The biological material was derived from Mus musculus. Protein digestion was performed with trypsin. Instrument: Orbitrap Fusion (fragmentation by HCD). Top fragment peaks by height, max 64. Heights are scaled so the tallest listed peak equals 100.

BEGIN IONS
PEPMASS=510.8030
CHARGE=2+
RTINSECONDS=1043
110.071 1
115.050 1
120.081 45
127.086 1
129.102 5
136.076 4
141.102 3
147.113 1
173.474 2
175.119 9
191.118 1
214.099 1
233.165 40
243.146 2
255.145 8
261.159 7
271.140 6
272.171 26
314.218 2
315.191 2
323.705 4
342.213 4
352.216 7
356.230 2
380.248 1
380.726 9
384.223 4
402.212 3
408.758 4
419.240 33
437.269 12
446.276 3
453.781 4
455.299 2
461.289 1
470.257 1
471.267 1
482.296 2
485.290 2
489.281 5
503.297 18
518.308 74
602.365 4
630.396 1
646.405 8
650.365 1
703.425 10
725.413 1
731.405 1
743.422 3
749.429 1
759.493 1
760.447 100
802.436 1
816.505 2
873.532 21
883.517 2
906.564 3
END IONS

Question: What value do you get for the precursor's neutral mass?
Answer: From (m/z − 1.00728) × 2 we get 1019.591 Da.

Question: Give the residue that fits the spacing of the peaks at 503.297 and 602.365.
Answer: The peaks are 99.068 apart, matching valine (V) with residue mass 99.068.

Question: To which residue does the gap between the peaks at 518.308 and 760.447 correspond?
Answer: It works out to 242.139, which fits lysine (K) with a diglycine remnant of ubiquitin (residue mass 242.138).

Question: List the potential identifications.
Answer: FLK[GG]VFPR
Estimated confidence: near certain, 99%

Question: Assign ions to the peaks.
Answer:
ion	m/z
y5	760.447
y4	518.308
F immonium	120.081
a2	233.165
y3	419.240
y2	272.171
y6	873.532
b3	503.297
y6^2	437.269
y1	175.119
y5^2	380.726
y2-NH3	255.145
b2	261.159
int K[GG]VF	489.281
b4	602.365
int K[GG]V	342.213
y3-NH3	402.212
y5-NH3	743.422
int LK[GG]V	455.299
int K[GG]V-CO	314.218
b2-H2O	243.146
int LK[GG]	356.230
b3-H2O	485.290
b5	749.429

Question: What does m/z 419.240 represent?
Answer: m/z 419.240 = y3; the last 3 residues (FPR), charge 1+.